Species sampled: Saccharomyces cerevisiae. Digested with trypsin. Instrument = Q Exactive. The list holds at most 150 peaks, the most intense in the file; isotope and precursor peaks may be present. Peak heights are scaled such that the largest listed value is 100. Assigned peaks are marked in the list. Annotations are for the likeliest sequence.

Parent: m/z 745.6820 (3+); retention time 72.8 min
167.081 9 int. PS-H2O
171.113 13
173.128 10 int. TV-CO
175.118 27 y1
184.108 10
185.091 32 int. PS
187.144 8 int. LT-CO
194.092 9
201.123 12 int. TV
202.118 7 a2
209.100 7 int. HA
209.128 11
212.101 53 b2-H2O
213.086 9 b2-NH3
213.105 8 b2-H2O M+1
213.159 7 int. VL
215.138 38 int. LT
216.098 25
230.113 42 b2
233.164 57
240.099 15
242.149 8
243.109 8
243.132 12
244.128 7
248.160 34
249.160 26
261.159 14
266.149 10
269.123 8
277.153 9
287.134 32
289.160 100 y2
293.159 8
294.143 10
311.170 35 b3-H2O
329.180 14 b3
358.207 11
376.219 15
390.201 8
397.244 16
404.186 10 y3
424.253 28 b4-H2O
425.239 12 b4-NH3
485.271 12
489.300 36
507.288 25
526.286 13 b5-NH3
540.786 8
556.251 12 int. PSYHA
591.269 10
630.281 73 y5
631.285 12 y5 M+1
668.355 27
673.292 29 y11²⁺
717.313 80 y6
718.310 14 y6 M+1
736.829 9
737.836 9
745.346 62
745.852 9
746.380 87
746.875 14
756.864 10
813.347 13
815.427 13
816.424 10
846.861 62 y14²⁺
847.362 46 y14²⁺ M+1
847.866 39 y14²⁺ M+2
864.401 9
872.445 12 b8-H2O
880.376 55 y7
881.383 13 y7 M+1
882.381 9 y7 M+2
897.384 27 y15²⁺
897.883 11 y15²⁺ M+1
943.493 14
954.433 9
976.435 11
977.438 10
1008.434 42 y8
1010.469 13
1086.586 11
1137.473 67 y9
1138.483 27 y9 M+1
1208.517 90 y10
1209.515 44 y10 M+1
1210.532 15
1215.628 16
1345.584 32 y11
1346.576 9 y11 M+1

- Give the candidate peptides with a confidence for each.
  QTVLTPSYHAEQYSPEDNR (very strong)

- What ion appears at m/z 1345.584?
  What appears at m/z 1345.584 is y11, namely the last 11 residues (HAEQYSPEDNR), charge 1+.